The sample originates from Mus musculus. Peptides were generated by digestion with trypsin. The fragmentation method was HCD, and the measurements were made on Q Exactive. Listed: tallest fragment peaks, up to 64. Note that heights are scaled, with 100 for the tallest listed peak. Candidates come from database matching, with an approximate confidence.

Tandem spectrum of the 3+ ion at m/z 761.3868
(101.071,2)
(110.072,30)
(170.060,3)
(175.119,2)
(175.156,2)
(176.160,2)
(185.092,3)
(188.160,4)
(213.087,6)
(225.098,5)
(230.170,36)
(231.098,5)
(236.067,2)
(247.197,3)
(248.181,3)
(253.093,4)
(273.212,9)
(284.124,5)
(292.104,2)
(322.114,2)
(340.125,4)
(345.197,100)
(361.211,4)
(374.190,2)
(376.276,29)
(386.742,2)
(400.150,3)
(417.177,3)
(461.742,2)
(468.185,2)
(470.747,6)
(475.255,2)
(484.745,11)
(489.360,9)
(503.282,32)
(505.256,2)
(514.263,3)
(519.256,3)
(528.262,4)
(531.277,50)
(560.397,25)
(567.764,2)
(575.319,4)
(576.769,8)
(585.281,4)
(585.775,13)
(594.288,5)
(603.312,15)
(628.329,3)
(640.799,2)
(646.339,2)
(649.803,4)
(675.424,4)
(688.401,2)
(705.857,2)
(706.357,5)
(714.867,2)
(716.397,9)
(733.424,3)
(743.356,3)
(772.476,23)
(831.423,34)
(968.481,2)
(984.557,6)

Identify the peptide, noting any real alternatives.
(+229.16)-MNGALDHSDQPDPDAIK(+229.16) (confident, 99%)

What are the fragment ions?
101.071	immonium Q
110.072	immonium H
185.092	internal PD-CO
213.087	internal PD
225.098	internal HS
230.170	cleaved tag
253.093	internal DH
284.124	internal PDA
322.114	internal DHS-H2O
340.125	internal DHS
361.211	b1
376.276	y1
386.742	y5++
468.185	internal HSDQ
475.255	b2
484.745	b7++
489.360	y2
514.263	b3-H2O
519.256	b8-H2O++
528.262	b8++
560.397	y3
575.319	a4
576.769	b9-H2O++
585.775	b9++
603.312	b4
640.799	b10-H2O++
649.803	b10++
675.424	y4
688.401	a5
716.397	b5
772.476	y5
831.423	b6
968.481	b7
984.557	y7

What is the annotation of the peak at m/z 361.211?
That's b1 at m/z 361.211, in other words the first residue (M), charge 1+.

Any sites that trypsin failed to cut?
No site was missed.